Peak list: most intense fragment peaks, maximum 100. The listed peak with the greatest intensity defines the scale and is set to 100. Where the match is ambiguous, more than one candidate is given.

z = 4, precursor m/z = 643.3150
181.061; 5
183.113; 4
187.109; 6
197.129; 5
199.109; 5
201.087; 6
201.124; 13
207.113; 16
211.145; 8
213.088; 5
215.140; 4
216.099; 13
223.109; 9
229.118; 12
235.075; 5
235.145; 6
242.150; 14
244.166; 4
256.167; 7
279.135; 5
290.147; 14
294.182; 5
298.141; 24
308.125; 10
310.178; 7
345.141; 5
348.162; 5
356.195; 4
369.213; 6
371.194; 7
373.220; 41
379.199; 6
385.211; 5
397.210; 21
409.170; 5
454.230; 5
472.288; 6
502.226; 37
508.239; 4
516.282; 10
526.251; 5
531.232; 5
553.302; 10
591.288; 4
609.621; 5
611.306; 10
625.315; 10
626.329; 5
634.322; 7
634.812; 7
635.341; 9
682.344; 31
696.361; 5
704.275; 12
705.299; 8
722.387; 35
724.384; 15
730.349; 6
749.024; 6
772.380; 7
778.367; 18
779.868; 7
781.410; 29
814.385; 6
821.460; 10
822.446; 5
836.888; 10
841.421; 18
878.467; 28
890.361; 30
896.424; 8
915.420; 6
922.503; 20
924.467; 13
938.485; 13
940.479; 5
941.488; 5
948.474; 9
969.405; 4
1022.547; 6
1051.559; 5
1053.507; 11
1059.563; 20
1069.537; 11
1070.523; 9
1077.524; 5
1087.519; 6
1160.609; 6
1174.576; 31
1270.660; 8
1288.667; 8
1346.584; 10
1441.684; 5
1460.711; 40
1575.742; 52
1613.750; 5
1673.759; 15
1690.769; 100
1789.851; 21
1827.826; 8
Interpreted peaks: y3 +PTR (373.220), y4 +V (472.288), y6 +SY (722.387), y7 +V (821.460), y8 +T (922.503), y9 +H (1059.563), y10 +T (1160.609), y11 +Q (1288.667), y13 +GD (1460.711), y14 +N[+0.9840] (1575.742), y15 +D (1690.769), y16 +V (1789.851), b3 +GVV (256.167), b4 +E (385.211), b6 +PA (553.302), b7 +E (682.344), b8 +V (781.410), y3-NH3 (356.195), y11-H2O (1270.660), y14-NH3^2 (779.868), y15-NH3 (1673.759), y15-H2O^2 (836.888), int(TV-H2O) (183.113), int(VS) (187.109), int(VP) (197.129), int(PT) (199.109), int(AE) (201.087), int(TV) (201.124), int(VE) (229.118), int(EPA) (298.141), int(DQT) (345.141), int(VEPA) (397.210), int(PAEVVD) (611.306)
Best hit: GVVEPAEVVDN[+0.9840]GDQTHTVSYVPTR, 90%
Monoisotopic mass: 2569.2296 Da
Precursor error: +0.5 ppm
Matched intensity: 49%
Cleavages seen: 16 of 23
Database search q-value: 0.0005
Measured neutral mass: 2569.231 Da

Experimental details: The origin of the sample is Danio rerio. Sample conditions: material: regenerating mandible tissue. Protein digestion was performed with trypsin. Mass spectrometer used: Q Exactive HF. Fragment peaks have been charge-reduced to 1+ wherever their charge could be determined.